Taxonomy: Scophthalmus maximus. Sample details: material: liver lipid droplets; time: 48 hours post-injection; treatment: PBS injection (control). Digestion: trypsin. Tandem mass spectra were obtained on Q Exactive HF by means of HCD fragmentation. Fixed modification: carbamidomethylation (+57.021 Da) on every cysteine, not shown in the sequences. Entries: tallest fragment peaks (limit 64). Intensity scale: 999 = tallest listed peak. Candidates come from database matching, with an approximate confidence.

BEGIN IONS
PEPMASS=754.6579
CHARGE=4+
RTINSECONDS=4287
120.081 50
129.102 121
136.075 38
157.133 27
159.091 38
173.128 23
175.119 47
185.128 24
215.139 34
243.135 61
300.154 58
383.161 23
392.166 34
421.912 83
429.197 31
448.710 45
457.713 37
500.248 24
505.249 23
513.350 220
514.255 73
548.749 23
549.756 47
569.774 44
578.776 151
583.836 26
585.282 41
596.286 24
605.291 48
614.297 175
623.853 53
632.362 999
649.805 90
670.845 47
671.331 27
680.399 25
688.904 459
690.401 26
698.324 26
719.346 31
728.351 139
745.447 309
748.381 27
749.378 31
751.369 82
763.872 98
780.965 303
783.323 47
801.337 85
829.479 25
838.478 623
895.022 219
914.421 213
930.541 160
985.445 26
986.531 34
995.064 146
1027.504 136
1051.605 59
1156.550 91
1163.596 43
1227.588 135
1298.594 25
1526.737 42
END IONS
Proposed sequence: KDGN(-17.03)GSGTTLLEALDAILPPSRPTDKPLR
Chance of being right: 35%
Lower-ranked matches: something unlisted 65%
Measured neutral mass: 3014.602 Da
Fragment matches: {"y11++": 632.362, "y15++": 838.478, "y12++": 688.904, "y13++": 745.447, "y14++": 780.965, "y4": 513.350, "y16++": 895.022, "b10": 914.421, "b13++": 614.297, "y17++": 930.541, "b12++": 578.776, "y18++": 995.064, "b15++": 728.351, "b11": 1027.504, "b13": 1227.588, "b16++": 763.872, "b12": 1156.550, "b9": 801.337, "y11+++": 421.912, "b11++": 514.255, "int(LE)": 243.135, "y19++": 1051.605, "int(ALD)": 300.154, "y11-NH3++": 623.853, "b13-H2O++": 605.291, "b14++": 670.845, "b9-H2O": 783.323, "y1": 175.119, "b10-H2O++": 448.710, "b12-H2O++": 569.774, "b16": 1526.737, "b10++": 457.713, "int(TL)": 215.139, "b9-H2O++": 392.166, "int(EALD)": 429.197, "b15-H2O++": 719.346, "int(AL-CO)": 157.133, "y10++": 583.836, "y12-NH3++": 680.399, "y15-H2O++": 829.479, "int(AL)": 185.128, "b11-H2O++": 505.249}